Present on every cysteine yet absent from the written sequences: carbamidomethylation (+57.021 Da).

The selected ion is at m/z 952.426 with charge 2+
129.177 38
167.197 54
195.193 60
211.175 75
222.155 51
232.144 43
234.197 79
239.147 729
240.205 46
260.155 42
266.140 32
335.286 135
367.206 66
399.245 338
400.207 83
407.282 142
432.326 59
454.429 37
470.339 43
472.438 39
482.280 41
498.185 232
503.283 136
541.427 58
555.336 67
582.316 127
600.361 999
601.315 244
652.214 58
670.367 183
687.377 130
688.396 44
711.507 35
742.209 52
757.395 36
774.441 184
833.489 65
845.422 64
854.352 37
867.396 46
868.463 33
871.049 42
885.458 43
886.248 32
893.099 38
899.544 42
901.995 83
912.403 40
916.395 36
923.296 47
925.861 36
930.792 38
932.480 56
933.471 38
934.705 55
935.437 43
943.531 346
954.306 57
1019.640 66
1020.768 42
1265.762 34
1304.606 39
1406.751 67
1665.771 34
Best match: THCVGDSQSSASSPPATSK (0.90)
Modifications: only the fixed ones
Share of listed intensity explained: 9%
Bonds covered: 5 of 18
Precursor neutral mass: 1902.837 Da
Annotation: {"y5+": 503.283, "y6-H2O+": 582.316, "y7+": 687.377, "y8-NH3+": 757.395, "y9+": 845.422, "y10+": 932.480, "y17+": 1665.771}

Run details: Sample conditions: run type: standard. Which fragmentation method? HCD. Origin: chemical peptide synthesis.